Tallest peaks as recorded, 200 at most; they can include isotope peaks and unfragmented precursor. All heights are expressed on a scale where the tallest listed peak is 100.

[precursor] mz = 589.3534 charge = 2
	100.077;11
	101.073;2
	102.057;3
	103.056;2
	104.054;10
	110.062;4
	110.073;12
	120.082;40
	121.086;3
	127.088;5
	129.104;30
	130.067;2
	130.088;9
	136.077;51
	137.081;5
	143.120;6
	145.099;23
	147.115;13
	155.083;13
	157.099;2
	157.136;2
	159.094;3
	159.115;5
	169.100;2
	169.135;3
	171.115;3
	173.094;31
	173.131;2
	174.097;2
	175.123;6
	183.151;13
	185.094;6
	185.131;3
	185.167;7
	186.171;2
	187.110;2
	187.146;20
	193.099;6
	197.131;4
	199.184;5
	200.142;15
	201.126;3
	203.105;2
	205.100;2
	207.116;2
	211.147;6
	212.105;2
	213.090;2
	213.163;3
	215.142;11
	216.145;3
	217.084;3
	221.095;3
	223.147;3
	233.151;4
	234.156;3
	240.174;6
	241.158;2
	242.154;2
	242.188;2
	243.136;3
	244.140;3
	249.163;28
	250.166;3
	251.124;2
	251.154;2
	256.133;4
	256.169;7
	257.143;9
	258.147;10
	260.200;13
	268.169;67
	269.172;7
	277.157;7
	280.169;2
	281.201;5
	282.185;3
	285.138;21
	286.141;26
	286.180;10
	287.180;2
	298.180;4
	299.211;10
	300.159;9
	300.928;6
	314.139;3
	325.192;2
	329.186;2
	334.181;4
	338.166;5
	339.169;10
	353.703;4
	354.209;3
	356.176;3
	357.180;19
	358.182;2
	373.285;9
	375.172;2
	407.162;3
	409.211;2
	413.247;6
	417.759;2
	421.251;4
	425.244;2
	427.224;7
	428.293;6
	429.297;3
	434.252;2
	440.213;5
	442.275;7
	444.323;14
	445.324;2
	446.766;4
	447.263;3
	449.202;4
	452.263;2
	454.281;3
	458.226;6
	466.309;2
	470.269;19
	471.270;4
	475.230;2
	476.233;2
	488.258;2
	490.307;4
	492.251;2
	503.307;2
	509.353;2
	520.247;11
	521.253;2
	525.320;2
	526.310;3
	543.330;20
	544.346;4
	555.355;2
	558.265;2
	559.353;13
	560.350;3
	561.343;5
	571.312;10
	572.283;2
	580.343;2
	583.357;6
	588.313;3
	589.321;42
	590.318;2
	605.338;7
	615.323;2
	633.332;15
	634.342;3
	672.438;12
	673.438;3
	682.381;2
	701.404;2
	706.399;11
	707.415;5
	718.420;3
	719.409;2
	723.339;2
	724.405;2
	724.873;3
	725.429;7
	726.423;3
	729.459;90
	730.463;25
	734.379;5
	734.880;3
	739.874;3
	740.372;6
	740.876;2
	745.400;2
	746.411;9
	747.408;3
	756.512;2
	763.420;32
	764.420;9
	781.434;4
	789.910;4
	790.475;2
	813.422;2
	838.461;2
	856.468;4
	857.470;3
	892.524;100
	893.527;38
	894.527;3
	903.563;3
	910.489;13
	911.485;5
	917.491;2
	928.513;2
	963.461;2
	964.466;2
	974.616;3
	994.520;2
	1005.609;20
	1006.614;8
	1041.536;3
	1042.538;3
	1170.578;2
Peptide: ATIYGIDALIK
Chance of being right: 99%
Error: +14.3 ppm
Matched intensity: 52%
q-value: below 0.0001
Source protein: 2-succinyl-5-enolpyruvyl-6-hydroxy-3-cyclohexene-1-carboxylate synthase (menD, A0A9Q3XTB0)
Protein positions: 254-264
Species: Leuconostoc gasicomitatum
Residues the ladder does not order: A1-T2
Peak assignments: y1-18 129.104 | y1-17 130.088 | Imm-Y 136.077 | Imm-Y+i 137.081 | internal-GI-28 143.120 | a2 145.099 | y1 147.115 | b2-18 155.083 | internal-AL-28 157.136 | internal-GI 171.115 | b2 173.094 | b2+i 174.097 | internal-AL 185.131 | internal-TI-28 187.146 | internal-YG-28 193.099 | internal-TI-18 197.131 | internal-TI 215.142 | internal-TI+i 216.145 | internal-YG 221.095 | y2-18 242.188 | internal-IY-28 249.163 | internal-IY-28+i 250.166 | y2 260.200 | b3-18 268.169 | b3-18+i 269.172 | internal-IY 277.157 | internal-GID 286.141 | b3 286.180 | internal-IDA 300.159 | internal-IYG 334.181 | internal-GIDA 357.180 | internal-GIDA+i 358.182 | y3 373.285 | internal-IDAL 413.247 | y4 444.323 | y4+i 445.324 | y8^2 446.766 | internal-IYGI 447.263 | b5-18 488.258 | y9^2 503.307 | y5 559.353 | p-18^2 580.343 | y6 672.438 | y6+i 673.438 | y7 729.459 | y7+i 730.463 | b7 734.379 | y8 892.524 | y8+i 893.527 | y8+2i 894.527 | y9 1005.609 | y9+i 1006.614

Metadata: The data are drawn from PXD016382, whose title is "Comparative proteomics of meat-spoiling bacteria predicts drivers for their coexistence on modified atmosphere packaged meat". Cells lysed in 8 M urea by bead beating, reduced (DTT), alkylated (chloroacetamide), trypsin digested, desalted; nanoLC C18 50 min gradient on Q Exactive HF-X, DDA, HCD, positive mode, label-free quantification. Experimental condition: material: bacterial cells; medium: meat simulation medium; time: exponential growth phase. Enzyme: trypsin. The fragmentation method was HCD, and the measurements were made on Q Exactive HF-X.